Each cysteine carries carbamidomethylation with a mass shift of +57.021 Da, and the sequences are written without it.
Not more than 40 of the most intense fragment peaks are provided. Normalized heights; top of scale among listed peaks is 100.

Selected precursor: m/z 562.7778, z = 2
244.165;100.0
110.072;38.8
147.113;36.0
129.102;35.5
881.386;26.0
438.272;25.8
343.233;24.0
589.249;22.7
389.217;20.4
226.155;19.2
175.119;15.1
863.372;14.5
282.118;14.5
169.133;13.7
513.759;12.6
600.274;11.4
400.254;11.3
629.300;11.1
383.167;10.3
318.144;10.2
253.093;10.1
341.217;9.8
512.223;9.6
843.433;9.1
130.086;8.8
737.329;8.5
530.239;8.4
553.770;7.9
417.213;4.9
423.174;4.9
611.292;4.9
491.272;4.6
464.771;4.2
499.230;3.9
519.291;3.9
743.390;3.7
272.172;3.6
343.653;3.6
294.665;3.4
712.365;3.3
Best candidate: SGHTFVHDPK 99%
Mods: none | Error: -0.0 ppm | Matched intensity: 62% | Bond coverage: 6 of 9 | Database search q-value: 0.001 | Neutral mass: 1123.541 Da
Annotation: imm(H) (110.072), y1-H2O (129.102), y1-NH3 (130.086), y1 (147.113), y2-H2O (226.155), y2 (244.165), int(HD) (253.093), b3 (282.118), b4 (383.167), int(FVHD) (499.230), b5-H2O (512.223), b5 (530.239), prec-H2O²⁺ (553.770), b6-H2O (611.292), b6 (629.300), y7 (843.433), b8-H2O (863.372), b8 (881.386)

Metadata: Proteolytic enzyme: trypsin. These spectra were measured on Q Exactive.